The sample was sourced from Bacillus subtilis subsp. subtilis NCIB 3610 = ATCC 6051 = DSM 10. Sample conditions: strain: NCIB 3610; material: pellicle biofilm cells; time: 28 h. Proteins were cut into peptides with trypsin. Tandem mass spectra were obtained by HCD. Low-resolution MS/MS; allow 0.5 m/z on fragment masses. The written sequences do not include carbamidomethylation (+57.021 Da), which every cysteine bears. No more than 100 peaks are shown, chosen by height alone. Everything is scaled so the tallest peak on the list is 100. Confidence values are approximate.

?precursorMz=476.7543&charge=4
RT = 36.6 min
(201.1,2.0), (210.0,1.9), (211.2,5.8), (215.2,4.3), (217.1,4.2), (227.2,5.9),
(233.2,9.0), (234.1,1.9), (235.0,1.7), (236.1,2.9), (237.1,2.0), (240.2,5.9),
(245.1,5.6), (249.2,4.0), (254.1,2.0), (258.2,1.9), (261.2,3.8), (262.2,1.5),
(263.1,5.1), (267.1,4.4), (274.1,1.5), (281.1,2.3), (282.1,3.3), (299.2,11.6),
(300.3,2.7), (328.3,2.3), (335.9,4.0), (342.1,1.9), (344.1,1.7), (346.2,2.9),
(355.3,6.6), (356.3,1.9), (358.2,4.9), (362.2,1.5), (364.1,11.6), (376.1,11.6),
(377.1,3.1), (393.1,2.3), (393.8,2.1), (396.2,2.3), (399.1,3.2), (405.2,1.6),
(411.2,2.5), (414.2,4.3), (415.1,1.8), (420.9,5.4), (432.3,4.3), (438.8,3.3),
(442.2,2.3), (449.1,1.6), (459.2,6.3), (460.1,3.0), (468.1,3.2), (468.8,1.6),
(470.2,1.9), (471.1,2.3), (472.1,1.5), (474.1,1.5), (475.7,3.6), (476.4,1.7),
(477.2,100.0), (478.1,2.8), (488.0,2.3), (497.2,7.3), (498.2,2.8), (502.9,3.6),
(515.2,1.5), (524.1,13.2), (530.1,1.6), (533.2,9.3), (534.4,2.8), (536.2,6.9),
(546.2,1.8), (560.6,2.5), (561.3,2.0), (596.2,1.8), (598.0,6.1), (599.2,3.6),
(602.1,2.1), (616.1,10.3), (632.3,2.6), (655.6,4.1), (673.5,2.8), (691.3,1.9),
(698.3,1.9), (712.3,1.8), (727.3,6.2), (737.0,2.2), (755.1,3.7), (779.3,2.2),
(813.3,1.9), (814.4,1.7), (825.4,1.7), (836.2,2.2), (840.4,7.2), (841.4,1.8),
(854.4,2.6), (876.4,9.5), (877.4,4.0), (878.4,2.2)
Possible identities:
- NAIPYDPEKPFVTSGIR - 99%
Precursor mass error: +2.2 ppm
Bonds covered: 10 of 16
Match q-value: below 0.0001
Protein: Serine hydroxymethyltransferase (glyA, P39148)
Species: Bacillus subtilis
Labelled peaks: b3 at 299.2, y11++ at 616.1, y8 at 876.4, y5 at 533.2, y14+++ at 536.2, y4 at 432.3, y8 M+1 at 877.4, y13++ at 755.1, y9++ at 502.9, y8++ at 438.8, y12++ at 673.5, y5 M+1 at 534.4, y6 at 632.3, b3-H2O at 281.1, b4 at 396.2, b13++ at 737.0, y7 at 779.3